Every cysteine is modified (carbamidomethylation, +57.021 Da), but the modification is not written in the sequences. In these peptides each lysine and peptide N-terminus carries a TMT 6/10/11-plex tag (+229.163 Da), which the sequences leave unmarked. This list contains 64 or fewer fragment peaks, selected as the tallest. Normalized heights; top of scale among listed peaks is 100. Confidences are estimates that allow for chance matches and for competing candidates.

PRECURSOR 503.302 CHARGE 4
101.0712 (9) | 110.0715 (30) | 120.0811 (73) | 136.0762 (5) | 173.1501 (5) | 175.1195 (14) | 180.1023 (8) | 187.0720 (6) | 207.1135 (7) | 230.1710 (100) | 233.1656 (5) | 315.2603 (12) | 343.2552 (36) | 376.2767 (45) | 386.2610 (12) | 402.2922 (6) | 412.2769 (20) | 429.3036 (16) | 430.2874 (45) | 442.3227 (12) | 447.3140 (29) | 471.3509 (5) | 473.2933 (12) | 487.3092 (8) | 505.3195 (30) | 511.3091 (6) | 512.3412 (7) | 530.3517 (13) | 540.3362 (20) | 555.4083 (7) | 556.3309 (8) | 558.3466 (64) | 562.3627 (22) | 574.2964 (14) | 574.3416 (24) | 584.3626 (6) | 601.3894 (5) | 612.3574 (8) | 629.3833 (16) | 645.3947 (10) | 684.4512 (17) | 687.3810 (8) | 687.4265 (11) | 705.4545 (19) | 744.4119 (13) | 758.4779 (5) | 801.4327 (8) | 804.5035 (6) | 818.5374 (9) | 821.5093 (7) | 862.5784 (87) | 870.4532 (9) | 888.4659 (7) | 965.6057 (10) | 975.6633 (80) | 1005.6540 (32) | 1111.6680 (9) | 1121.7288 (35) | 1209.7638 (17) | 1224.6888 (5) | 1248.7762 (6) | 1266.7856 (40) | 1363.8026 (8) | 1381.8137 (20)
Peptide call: LSQADGSFLKEK
Estimated confidence: confident
Matched intensity: 67%
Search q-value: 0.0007
Source protein: Utrophin (UTRN, P46939)
Position in protein: 2046-2057
Fragment ions: 101.0712 -> immonium Q; 120.0811 -> immonium F; 187.0720 -> internal AD; 230.1710 -> tag ion; 315.2603 -> a1; 343.2552 -> b1; 376.2767 -> y1; 402.2922 -> a2; 412.2769 -> b2-18; 430.2874 -> b2; 471.3509 -> internal LK; 487.3092 -> y2-18; 505.3195 -> y2; 530.3517 -> a3; 540.3362 -> b3-18; 558.3466 -> b3; 601.3894 -> a4; 612.3574 -> b4-17; 629.3833 -> b4; 705.4545 -> internal SFLK; 744.4119 -> b5; 801.4327 -> b6; 862.5784 -> y3; 870.4532 -> b7-18; 888.4659 -> b7; 975.6633 -> y4; 1209.7638 -> y6; 1248.7762 -> y7-18; 1266.7856 -> y7; 1363.8026 -> y8-18; 1381.8137 -> y8

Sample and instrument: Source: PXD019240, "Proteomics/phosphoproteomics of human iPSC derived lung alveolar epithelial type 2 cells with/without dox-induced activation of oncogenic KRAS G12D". Source organism: Homo sapiens. The sample: strain: iPSC line with NKX2-1 GFP and SFTPC tdTomato reporters; material: iPSC-derived alveolar epithelial type 2 cells; genotype: doxycycline-inducible KRAS G12D in AAVS1; extract: whole proteome; tmt mix: doxycycline vs vehicle. Cleaved with trypsin. Instrument | Q Exactive HF-X. Processing: isotope clusters collapsed and converted to charge 1; other peaks left as measured.